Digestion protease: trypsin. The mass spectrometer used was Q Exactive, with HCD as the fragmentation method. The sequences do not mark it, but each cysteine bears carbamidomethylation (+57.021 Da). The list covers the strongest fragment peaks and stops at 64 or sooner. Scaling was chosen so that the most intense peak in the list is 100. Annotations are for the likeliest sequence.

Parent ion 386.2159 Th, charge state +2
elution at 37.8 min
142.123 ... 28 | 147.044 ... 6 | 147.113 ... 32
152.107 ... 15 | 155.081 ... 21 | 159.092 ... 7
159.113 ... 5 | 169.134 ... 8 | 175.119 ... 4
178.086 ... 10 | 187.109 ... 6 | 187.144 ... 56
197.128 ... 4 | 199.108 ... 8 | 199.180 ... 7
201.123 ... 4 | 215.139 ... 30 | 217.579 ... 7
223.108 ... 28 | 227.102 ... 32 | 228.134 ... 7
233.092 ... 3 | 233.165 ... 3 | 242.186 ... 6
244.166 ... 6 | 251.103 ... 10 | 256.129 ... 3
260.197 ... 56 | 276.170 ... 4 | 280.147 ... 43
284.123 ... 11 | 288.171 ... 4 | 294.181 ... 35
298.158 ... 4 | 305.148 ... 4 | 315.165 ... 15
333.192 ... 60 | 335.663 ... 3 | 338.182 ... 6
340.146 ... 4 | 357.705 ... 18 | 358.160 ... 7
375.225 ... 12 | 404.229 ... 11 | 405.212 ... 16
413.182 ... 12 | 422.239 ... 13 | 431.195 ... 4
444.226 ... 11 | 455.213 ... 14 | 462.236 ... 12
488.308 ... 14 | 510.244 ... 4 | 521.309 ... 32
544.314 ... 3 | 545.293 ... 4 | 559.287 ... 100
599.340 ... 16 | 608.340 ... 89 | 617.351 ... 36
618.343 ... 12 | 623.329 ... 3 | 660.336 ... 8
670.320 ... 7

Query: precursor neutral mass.
In daltons, 770.417, from (m/z − 1.00728) × 2.

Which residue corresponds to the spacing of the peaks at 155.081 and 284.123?
The match is glutamate (E): gap 129.042, residue mass 129.043.

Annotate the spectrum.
[(147.113, "y1 +K"), (260.197, "y2 +L"), (375.225, "y3 +D"), (488.308, "y4 +I"), (617.351, "y5 +E"), (357.705, "y6²⁺ +P"), (155.081, "b2 +GP"), (284.123, "b3 +E"), (242.186, "y2-H2O"), (599.340, "y5-H2O"), (256.129, "a3"), (358.160, "internal EID"), (455.213, "internal PEID")]

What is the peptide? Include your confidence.
GPEIDLK (confidence 98%)

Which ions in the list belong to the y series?
y1, y2, y3, y4, y5 and y6.